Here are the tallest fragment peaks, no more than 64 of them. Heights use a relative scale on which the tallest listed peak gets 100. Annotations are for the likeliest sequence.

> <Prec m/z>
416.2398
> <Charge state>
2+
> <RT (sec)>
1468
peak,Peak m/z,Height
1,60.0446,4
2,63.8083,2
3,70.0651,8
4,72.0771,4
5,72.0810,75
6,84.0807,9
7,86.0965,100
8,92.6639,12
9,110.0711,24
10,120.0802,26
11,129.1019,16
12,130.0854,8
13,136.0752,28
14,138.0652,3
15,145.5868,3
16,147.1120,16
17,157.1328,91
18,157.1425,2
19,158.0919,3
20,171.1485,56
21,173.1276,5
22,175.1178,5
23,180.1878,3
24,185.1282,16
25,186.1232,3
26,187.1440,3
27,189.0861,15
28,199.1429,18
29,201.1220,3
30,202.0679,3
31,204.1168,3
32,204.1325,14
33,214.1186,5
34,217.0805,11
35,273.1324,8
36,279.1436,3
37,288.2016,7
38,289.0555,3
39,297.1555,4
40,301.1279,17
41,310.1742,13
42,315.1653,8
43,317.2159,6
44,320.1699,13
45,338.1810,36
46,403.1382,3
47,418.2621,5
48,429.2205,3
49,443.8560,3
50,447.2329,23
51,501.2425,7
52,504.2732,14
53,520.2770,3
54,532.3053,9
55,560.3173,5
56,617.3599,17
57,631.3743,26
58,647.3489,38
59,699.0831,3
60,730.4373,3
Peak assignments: 60.0446 = imm. S, 84.0807 = imm. K-NH3, 86.0965 = imm. L/I, 110.0711 = imm. H, 129.1019 = y(1)-H2O, 130.0854 = y(1)-NH3, 136.0752 = imm. Y, 147.1120 = y(1), 157.1328 = a(2), 173.1276 = internal-LS-CO, 185.1282 = b(2), 201.1220 = internal-LS, 273.1324 = internal-HY-CO, 301.1279 = internal-HY, 310.1742 = y(2), 320.1699 = internal-SIH-H2O, 338.1810 = internal-SIH, 429.2205 = y(3)-H2O, 447.2329 = y(3), 501.2425 = internal-SIHY, 560.3173 = y(4), 647.3489 = y(5)
Candidate: ALSIHYK (prob. 0.98)
Modified residues: none
Calculated monoisotopic mass: 830.4650 Da
Error: +0.0 ppm
Explained intensity: 55%
Backbone bonds with an ion: 5 of 6
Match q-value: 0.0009
Taxon: Homo sapiens
Residues the ladder does not order: A1-L2

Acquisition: Sample from Homo sapiens. Recorded for this sample: material: saliva. Proteolysis was carried out with trypsin. For these measurements the instrument was Q Exactive and fragmentation was done by HCD.